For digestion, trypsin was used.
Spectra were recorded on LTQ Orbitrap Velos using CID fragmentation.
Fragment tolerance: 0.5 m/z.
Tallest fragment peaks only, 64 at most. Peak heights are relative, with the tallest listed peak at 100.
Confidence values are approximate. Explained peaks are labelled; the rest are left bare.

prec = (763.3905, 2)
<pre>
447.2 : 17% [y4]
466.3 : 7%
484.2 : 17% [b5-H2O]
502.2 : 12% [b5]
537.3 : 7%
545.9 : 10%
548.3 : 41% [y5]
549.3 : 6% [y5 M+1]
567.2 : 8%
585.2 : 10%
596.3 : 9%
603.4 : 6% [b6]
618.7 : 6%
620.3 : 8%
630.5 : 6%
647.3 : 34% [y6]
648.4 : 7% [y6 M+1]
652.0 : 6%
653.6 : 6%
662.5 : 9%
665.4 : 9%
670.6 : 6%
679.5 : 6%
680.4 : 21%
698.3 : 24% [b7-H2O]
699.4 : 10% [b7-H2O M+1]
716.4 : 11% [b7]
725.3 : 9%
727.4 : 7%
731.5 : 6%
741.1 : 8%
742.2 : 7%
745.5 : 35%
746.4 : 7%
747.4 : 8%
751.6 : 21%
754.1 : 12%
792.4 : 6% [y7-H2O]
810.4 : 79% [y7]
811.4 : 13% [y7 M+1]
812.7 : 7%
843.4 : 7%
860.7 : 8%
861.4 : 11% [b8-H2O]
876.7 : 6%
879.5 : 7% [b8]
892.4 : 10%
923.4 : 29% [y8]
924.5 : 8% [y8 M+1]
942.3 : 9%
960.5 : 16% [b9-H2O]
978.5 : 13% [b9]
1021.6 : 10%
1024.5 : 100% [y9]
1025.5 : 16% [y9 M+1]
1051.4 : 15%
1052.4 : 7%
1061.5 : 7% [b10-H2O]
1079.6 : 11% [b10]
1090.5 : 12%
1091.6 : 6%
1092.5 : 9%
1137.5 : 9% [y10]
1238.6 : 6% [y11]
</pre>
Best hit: ASETITLYVTADNK [almost certain, 99%]
Mods: none
Chemical formula: C66H108N16O25
Calculated monoisotopic mass: 1524.7672 Da
Mass error: -0.5 ppm
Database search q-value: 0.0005